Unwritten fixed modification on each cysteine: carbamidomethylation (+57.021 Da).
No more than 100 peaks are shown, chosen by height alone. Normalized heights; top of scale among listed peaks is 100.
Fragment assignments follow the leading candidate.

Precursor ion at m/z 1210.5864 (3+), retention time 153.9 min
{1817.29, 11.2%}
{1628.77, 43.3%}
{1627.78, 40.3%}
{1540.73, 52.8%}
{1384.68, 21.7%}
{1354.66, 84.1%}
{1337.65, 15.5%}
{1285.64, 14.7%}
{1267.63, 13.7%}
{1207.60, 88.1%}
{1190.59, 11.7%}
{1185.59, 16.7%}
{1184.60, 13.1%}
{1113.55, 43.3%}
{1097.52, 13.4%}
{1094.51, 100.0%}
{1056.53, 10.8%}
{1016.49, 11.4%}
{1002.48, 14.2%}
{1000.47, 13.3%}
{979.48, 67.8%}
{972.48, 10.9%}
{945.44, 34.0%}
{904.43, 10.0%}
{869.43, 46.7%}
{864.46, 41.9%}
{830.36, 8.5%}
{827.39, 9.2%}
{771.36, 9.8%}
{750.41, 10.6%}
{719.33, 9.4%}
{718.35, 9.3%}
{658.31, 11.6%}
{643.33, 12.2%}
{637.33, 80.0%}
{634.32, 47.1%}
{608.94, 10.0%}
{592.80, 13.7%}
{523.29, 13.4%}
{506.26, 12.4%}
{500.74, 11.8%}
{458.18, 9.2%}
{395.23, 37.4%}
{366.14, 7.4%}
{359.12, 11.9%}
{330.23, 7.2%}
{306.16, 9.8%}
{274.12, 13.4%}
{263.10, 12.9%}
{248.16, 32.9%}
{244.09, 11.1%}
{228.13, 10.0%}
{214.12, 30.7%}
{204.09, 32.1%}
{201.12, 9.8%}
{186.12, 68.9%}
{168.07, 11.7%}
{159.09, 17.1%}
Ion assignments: 248.16 [y2 +TK], 395.23 [y3 +F], 523.29 [y4 +Q], 637.33 [y5 +N], 750.41 [y6 +I], 864.46 [y7 +N], 979.48 [y8 +D], 1094.51 [y9 +D], 1207.60 [y10 +L], 1354.66 [y11 +F], 1540.73 [y12 +W], 1627.78 [y13 +S], 214.12 [b2 +NV], 869.43 [b7], 1000.47 [b8 +M], 500.74 [b8^2], 1113.55 [b9 +L], 1184.60 [b10 +A], 592.80 [b10^2], 1285.64 [b11 +T], 945.44 [b16^2], 506.26 [y4-NH3], 1337.65 [y11-NH3], 1267.63 [b11-H2O], 634.32 [b11-H2O^2], 186.12 [a2], 201.12 [internal TV], 228.13 [internal NL], 244.09 [internal EN], 263.10 [internal FD], 274.12 [internal SW], 359.12 [internal DEN], 159.09 [imm(W)]
Potential peptides:
  NVNKEFHMLATVFDENLSWFLDDNINQFTK, probability 99%
Molecular formula: C165H241N41O50S; Monoisotopic mass: 3628.7297 Da; Error: +2.1 ppm; Backbone bonds with an ion: 19 of 29; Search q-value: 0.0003; Species: Salmo salar; Neutral mass: 3628.737 Da

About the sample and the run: The sample originates from Salmo salar. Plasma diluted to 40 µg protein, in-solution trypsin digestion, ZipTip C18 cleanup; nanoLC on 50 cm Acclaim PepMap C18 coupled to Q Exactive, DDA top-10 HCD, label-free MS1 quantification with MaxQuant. Enzyme used for proteolysis: trypsin. Measurements were performed with Q Exactive as the instrument.